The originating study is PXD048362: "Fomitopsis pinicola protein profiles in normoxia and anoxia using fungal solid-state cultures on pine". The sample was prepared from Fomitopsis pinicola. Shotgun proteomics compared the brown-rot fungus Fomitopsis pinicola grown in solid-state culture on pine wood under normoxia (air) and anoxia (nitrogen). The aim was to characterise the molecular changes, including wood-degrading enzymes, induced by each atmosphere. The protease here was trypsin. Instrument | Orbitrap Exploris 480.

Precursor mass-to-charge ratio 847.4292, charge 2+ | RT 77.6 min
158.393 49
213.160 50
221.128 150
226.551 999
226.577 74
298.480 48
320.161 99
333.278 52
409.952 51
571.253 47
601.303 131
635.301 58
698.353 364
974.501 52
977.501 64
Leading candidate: TFAATDIYLPPPMEK [0.90]
Mods: none | Mass error: +0.3 ppm | Intensity explained: 35% | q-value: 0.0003 | Precursor neutral mass: 1692.844 Da
Assignments: a2 221.128, b3 320.161, y5 601.303, y6 698.353, y8 974.501